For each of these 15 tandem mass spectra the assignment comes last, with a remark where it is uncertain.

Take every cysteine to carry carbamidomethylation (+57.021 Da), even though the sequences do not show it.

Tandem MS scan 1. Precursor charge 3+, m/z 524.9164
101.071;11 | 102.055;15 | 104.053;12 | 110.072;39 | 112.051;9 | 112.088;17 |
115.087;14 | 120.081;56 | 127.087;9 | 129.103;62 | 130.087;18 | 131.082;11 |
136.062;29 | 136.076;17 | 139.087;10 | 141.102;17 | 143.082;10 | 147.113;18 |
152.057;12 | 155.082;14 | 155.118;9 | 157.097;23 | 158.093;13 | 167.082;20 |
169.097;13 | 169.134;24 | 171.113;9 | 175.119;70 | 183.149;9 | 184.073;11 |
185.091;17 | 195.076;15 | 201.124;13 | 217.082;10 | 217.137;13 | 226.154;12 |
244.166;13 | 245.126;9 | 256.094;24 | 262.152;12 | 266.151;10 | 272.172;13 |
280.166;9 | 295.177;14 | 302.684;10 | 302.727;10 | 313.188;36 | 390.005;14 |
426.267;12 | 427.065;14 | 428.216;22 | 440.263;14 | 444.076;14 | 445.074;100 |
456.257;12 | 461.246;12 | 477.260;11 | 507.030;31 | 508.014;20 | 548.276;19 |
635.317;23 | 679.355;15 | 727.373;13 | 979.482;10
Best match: RTS[+79.9663]IATDLSSAQSR (50%); alternatively RTSIAT[+79.9663]DLSSAQSR (25%); alternatively RT[+79.9663]SIATDLSSAQSR (25%)
The doubt is over which residue is modified.
Fragment assignments for the first candidate: y1 +R 175.119, y2 +S 262.152, y4 +AQ 461.246, y5 +S 548.276, y6 +S 635.317, y1-NH3 158.093, y2-NH3 245.126, b4-H3PO4 440.263, b7-H3PO4 727.373, Imm-Q 101.071, Imm-R-NH3 112.088

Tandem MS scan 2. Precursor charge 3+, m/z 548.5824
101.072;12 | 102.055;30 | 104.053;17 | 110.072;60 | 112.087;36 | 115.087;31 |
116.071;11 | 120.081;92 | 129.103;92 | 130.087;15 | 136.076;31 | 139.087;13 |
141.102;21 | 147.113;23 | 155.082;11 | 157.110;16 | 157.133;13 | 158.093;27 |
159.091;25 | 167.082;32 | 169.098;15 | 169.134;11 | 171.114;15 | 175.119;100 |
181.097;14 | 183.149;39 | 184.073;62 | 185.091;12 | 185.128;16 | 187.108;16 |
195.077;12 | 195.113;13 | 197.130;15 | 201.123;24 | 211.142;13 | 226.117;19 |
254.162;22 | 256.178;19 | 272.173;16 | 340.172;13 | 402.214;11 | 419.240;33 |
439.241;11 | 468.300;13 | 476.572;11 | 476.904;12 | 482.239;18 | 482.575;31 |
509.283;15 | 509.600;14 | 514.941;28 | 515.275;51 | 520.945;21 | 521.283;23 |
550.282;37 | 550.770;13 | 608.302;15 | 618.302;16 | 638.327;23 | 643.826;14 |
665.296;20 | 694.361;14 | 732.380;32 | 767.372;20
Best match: unknown

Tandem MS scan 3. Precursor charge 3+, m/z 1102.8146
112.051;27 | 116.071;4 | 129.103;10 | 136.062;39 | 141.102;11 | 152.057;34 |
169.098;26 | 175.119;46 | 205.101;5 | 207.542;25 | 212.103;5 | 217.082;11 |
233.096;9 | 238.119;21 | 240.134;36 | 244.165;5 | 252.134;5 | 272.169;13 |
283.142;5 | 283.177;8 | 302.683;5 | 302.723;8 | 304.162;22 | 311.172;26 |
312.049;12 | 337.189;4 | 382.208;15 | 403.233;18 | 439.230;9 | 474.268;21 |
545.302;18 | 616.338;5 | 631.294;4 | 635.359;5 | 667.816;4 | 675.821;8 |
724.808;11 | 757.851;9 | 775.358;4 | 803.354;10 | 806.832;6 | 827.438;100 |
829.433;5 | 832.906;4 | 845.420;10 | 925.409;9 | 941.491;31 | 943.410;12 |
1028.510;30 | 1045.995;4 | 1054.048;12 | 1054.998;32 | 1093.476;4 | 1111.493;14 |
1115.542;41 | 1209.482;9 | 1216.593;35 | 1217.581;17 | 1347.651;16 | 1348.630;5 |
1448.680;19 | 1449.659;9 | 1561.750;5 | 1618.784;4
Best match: S[+79.9663]APPTRTS[+79.9663]T[+79.9663]PAPAAAAGLTMTSSNPNAAAVER (35%); alternatively S[+79.9663]APPTRT[+79.9663]ST[+79.9663]PAPAAAAGLTMTSSNPNAAAVER (15%); alternatively S[+79.9663]APPT[+79.9663]RTST[+79.9663]PAPAAAAGLTMTSSNPNAAAVER (15%); alternatively SAPPTRT[+79.9663]S[+79.9663]T[+79.9663]PAPAAAAGLTMTSSNPNAAAVER (10%); alternatively something else (25%)
The doubt is over which residue is modified.
Fragment assignments for the first candidate: y1 +R 175.119, y2 +E 304.162, y3 +V 403.233, y4 +A 474.268, y5 +A 545.302, y6 +A 616.338, y8 +PN 827.438, y9 +N 941.491, y10 +S 1028.510, y11 +S 1115.542, y12 +T 1216.593, y13 +M 1347.651, y14 +T 1448.680, y15 +L 1561.750, y16 +G 1618.784, y17 2+ +A 845.420, b3-H3PO4 238.119, b11-H3PO4 1209.482, b14-H3PO4 2+ 724.808, int. AP-CO 141.102, int. AP 169.098, int. TM-CO 205.101, int. NP 212.103, int. TM 233.096, int. APA 240.134, int. PNA 283.142, int. APAA 311.172, int. PAPA 337.189, int. PAAAA 382.208, int. PAAAAG 439.230, y12 M+1 1217.581, y14 M+1 1449.659

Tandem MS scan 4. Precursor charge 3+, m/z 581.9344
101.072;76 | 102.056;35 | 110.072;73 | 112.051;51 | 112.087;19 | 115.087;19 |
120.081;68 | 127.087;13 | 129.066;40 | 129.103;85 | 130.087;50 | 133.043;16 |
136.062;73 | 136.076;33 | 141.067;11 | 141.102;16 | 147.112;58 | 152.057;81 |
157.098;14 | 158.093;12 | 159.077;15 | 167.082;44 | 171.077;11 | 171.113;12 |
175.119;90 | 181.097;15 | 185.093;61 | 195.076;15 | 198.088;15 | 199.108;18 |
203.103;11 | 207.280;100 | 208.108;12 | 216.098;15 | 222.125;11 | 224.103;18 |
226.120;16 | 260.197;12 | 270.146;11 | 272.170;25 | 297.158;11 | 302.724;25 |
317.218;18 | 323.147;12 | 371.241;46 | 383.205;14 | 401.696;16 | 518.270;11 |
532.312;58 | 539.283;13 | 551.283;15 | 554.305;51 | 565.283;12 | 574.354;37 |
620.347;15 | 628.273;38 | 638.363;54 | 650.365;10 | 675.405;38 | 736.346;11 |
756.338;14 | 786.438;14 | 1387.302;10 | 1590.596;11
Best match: TERDS[+79.9663]GQSQTGSLGLK (65%); alternatively T[+79.9663]ERDSGQSQTGSLGLK (20%); alternatively something else (15%)
The doubt is over which residue is modified.
Fragment assignments for the first candidate: y1 +K 147.112, y2 +L 260.197, y3 +G 317.218, y6 +GSL 574.354, y7 +T 675.405, y1-H2O 129.103, y1-NH3 130.087, y8-NH3 786.438, b6-H3PO4 628.273, a2 203.103, Imm-Q 101.072, Imm-E 102.056, Imm-R-NH3 112.087

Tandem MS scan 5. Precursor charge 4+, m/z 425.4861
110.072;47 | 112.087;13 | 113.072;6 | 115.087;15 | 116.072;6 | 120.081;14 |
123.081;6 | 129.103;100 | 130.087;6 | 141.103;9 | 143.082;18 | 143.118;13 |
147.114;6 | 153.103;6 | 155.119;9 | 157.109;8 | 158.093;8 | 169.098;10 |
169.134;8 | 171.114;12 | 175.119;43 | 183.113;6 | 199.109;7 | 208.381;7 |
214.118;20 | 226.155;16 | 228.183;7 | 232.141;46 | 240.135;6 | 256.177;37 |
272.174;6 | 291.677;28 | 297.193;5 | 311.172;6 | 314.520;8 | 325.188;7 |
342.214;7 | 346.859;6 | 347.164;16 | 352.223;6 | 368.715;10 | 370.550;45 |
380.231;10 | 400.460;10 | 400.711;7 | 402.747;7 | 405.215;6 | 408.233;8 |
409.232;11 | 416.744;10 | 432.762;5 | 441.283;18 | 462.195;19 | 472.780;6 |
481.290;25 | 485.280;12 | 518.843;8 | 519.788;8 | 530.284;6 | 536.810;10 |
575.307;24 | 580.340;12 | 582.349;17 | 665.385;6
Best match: KAAAVPTPKAT[+79.9663]PPGRR as its M+1 isotope (90%); alternatively KAAAVPT[+79.9663]PKATPPGRR as its M+1 isotope (10%)
The doubt is over which residue is modified.
Residues whose order the peaks leave open: K1-A4, P6-T7, A10-T11, G14-R15
Fragment assignments for the first candidate: y1 +R 175.119, y3 3+ +GR 130.087, y5 +PP 582.349, y5 2+ 291.677, y9 2+ 530.284, b4 342.214, b5 +V 441.283, b8 2+ +PTP 368.715, b9 2+ +K 432.762, b12 3+ +AT[+79.9663]P 405.215, y1-H2O 157.109, y1-NH3 158.093, y6-H3PO4 665.385, y9-H3PO4 2+ 481.290, y11-H3PO4 2+ 580.340, b2-NH3 183.113, b4-NH3 325.188, int. AAA 214.118, int. PKA 297.193, int. PPGR 408.233, Imm-R-NH3 112.087

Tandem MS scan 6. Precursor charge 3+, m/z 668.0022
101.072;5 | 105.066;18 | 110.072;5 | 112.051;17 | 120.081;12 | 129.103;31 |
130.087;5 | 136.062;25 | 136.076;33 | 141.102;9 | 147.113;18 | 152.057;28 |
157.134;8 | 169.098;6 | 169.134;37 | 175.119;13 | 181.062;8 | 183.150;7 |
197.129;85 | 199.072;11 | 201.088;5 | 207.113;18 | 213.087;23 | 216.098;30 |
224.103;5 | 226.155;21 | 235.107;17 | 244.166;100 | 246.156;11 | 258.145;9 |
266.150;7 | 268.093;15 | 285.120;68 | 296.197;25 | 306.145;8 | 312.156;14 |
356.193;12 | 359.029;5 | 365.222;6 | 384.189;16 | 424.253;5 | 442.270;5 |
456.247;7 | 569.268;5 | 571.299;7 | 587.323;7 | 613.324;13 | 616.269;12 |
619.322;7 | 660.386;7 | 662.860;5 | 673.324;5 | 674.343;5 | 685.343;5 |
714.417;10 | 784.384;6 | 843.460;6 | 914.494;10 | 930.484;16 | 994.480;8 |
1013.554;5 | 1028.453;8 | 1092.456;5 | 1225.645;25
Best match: SQS[+79.9663]VPVVPDVAEGSKPTPK (98%)
Residues whose order the peaks leave open: S1-Q2, S3-V6, P8-D9, G13-K15, P16-T17
Fragment assignments: y1 +K 147.113, y2 +P 244.166, y4 +PT 442.270, y7 +GSK 714.417, y8 +E 843.460, y9 +A 914.494, y10 +V 1013.554, y12 +PD 1225.645, y12 2+ 613.324, y13 2+ +V 662.860, b2 +SQ 216.098, y1-H2O 129.103, y1-NH3 130.087, y2-H2O 226.155, y4-H2O 424.253, b2-NH3 199.072, b3-H3PO4 285.120, b4-H3PO4 384.189, int. VPV 296.197, int. VPD 312.156, Imm-Q 101.072

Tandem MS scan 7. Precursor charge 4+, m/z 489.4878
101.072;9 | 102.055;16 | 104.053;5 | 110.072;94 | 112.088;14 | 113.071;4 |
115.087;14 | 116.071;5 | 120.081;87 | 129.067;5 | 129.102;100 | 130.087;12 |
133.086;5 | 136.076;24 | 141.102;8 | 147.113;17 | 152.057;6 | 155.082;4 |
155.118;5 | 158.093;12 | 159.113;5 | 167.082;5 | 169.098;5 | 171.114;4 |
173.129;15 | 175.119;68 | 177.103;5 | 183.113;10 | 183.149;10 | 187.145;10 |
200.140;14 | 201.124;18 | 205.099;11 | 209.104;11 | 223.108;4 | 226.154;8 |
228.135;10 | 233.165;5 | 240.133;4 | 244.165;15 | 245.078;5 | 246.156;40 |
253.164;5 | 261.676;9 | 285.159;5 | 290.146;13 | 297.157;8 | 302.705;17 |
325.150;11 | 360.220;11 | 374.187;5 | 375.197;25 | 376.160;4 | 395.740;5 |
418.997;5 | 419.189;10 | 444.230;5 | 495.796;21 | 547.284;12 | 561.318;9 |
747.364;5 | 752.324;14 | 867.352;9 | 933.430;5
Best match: unassigned

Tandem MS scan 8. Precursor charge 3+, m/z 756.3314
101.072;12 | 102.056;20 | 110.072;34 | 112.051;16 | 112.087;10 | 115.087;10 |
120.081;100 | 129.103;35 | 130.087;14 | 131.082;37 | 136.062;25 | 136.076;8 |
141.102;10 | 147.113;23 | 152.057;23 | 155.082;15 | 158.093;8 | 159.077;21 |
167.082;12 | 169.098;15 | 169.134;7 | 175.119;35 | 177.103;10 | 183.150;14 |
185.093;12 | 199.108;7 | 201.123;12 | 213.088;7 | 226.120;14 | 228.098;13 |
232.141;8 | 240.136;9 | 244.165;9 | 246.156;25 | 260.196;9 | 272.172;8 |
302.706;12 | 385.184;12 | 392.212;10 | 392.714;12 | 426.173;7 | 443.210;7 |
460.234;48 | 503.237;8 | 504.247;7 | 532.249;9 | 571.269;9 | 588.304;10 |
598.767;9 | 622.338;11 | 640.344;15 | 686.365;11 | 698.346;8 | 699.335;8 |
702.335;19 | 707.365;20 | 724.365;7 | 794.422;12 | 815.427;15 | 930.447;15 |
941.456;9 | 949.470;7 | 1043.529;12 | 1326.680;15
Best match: SAS[+79.9663]FTDDHPSVLDLNQPMGR (55%); alternatively SASFT[+79.9663]DDHPSVLDLNQPMGR (25%); alternatively SASFTDDHPS[+79.9663]VLDLNQPMGR (15%); alternatively S[+79.9663]ASFTDDHPSVLDLNQPMGR (5%)
The doubt is over which residue is modified.
Fragment assignments for the first candidate: y1 +R 175.119, y2 +G 232.141, y4 +PM 460.234, y6 +NQ 702.335, y7 +L 815.427, y8 +D 930.447, y9 +L 1043.529, y12 +PSV 1326.680, b2 +SA 159.077, y1-NH3 158.093, y4-NH3 443.210, y5-NH3 571.269, b3-H3PO4 228.098, a2 131.082, int. PS-H2O 167.082, int. PS 185.093, int. QP 226.120, Imm-Q 101.072, Imm-H 110.072, Imm-R-NH3 112.087, Imm-F 120.081

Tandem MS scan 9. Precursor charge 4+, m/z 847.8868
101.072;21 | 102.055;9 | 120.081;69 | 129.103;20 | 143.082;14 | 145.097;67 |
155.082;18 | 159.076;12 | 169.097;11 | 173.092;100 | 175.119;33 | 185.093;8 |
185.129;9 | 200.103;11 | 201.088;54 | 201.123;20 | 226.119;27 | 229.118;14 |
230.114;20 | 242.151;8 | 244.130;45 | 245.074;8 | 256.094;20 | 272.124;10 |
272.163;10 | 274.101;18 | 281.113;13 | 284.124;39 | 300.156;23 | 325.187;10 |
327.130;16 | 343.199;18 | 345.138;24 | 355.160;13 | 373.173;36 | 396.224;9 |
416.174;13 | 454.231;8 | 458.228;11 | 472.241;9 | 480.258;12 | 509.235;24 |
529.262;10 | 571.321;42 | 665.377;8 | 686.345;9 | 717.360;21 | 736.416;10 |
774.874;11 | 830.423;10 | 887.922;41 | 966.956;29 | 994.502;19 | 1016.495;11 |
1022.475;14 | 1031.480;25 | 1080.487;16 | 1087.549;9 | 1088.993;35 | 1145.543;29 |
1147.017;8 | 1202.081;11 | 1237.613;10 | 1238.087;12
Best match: no confident match

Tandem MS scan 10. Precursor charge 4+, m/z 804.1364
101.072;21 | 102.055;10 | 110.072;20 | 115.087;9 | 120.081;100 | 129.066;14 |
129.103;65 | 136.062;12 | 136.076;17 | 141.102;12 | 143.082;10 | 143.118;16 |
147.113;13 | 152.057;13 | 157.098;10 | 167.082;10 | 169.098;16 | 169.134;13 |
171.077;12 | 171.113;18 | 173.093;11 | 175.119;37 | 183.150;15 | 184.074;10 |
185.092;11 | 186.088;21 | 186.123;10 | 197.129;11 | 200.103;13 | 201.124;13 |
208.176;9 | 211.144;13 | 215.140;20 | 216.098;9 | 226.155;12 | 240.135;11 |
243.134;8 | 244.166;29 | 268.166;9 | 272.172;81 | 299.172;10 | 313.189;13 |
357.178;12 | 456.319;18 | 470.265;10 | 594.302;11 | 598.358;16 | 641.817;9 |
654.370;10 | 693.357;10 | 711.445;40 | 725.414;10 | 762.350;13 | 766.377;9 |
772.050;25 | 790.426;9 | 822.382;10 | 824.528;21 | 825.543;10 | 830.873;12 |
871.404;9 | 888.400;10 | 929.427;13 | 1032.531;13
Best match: not identified

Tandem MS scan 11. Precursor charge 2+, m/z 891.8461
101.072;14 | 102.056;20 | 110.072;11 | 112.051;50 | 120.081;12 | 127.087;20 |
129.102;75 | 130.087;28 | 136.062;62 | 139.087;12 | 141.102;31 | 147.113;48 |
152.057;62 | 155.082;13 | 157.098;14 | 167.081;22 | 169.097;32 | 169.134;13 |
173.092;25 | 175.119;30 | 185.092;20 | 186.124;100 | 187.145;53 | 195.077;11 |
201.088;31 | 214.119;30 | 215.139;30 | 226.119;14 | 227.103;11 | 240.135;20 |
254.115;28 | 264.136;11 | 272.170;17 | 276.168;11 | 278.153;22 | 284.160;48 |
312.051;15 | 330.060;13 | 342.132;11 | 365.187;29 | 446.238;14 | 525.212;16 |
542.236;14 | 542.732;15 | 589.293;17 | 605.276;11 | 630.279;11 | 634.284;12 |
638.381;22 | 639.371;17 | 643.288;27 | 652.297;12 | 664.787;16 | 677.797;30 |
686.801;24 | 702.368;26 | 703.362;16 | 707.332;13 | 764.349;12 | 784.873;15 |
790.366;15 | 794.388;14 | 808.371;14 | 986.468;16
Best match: TLS[+79.9663]PSSSHTS[+79.9663]LCSMK (75%); alternatively TLS[+79.9663]PSSSHT[+79.9663]SLCSMK (15%); alternatively something else (10%)
The doubt is over which residue is modified.
Fragment assignments for the first candidate: y1 +K 147.113, y2 +M 278.153, y3 +S 365.187, y4 +C 525.212, b2 +TL 215.139, y1-H2O 129.102, y1-NH3 130.087, y7-H3PO4 808.371, y12-H3PO4 2+ 652.297, b3-H3PO4 284.160, a2 187.145, Imm-H 110.072

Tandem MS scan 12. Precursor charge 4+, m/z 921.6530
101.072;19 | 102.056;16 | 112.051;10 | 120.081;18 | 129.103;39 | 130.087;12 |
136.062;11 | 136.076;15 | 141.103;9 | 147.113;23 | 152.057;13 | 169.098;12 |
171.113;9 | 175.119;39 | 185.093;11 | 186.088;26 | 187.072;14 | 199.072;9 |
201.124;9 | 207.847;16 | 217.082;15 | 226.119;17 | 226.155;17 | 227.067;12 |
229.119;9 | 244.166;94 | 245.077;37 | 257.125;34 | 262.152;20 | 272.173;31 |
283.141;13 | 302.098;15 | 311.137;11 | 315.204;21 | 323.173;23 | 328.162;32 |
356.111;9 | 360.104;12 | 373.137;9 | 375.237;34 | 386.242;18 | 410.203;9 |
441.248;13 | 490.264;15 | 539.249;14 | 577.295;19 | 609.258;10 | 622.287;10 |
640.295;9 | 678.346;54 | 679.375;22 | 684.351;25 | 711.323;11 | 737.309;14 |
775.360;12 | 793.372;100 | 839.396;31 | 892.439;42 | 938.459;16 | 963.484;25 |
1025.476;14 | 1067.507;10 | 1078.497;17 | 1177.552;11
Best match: none found

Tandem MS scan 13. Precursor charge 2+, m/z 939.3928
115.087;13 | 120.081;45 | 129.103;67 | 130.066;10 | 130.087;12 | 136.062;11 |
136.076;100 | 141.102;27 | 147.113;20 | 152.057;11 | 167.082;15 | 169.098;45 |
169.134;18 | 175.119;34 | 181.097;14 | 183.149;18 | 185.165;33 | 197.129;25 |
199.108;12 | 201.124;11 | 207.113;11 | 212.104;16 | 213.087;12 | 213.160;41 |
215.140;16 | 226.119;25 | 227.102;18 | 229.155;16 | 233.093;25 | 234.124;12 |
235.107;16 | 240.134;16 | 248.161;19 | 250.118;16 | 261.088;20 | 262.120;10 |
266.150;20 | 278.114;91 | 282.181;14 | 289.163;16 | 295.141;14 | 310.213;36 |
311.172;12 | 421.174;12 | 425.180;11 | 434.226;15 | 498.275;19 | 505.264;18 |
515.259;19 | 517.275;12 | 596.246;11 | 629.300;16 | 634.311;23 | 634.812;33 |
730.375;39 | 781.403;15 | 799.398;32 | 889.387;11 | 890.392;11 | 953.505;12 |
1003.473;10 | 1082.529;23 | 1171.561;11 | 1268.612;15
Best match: YNFSADPWS[+79.9663]PQAGETK (98%)
Residues whose order the peaks leave open: Y1-N2, S4-S9, P10-Q11, G13-E14
Fragment assignments: y1 +K 147.113, y2 +T 248.161, y4 +GE 434.226, y5 +A 505.264, y7 +PQ 730.375, b2 +YN 278.114, b3 +F 425.180, y1-H2O 129.103, y1-NH3 130.087, y8-H3PO4 799.398, y10-H3PO4 1082.529, b2-NH3 261.088, a2 250.118, int. FSAD 421.174, Imm-F 120.081, Imm-Y 136.076

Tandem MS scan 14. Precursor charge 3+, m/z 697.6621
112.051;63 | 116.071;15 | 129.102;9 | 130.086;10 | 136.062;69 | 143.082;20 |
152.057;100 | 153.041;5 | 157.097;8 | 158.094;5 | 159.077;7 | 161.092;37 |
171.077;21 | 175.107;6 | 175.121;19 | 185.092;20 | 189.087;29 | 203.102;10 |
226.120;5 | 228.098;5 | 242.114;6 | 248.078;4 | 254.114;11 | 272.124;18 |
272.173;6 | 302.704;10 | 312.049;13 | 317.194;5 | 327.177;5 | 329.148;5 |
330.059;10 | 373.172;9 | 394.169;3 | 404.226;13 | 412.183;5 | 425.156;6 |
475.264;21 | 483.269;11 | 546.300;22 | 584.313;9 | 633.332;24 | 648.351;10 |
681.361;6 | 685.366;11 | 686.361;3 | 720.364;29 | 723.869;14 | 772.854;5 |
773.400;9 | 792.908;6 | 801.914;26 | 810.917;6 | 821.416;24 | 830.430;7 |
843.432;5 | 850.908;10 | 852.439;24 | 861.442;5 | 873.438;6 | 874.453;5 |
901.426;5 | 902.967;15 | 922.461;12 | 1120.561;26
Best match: TSTTGVSRT[+79.9663]PTTTSSAASAAR (65%); alternatively TSTTGVS[+79.9663]RTPTTTSSAASAAR (30%)
The doubt is over which residue is modified.
Fragment assignments for the first candidate: y1 +R 175.121, y3 +AA 317.194, y4 +S 404.226, y5 +A 475.264, y6 +A 546.300, y7 +S 633.332, y8 +S 720.364, y9 +T 821.416, y10 +T 922.461, y12 +PT 1120.561, y15 2+ +SRT[+79.9663] 772.854, y17 2+ +GV 850.908, y18 2+ +T 901.426, b2 +TS 189.087, y1-NH3 158.094, y15-H3PO4 2+ 723.869, y17-H3PO4 2+ 801.914, y18-H3PO4 2+ 852.439, y19-H3PO4 2+ 902.967, b2-H2O 171.077, b3-H2O 272.124, b4-H2O 373.172, b9-H3PO4 873.438, a2 161.092, int. GV-CO 129.102, int. AA 143.082, int. GV 157.097, int. TG 159.077, int. TT-CO 175.107, int. TT-H2O 185.092, int. TT 203.102, int. SRT[+79.9663] 425.156, b9-H3PO4 M+1 874.453

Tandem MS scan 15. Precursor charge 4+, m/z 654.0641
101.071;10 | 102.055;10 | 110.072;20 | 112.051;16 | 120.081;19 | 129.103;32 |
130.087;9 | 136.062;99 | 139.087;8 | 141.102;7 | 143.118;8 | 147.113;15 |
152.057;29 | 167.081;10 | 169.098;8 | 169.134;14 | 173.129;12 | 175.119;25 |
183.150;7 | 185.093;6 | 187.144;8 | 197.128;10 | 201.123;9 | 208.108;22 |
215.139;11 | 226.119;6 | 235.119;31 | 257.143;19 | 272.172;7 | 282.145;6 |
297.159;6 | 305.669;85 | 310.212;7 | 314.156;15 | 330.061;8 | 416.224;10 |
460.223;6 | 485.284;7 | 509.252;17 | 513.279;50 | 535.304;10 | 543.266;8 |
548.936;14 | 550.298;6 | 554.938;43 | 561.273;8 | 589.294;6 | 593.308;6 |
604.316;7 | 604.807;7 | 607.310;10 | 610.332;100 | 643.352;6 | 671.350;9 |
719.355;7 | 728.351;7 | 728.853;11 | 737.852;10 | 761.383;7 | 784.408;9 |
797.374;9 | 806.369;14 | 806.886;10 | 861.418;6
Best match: unidentified

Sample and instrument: The specimen is from Neurospora crassa. Instrument used: Q Exactive.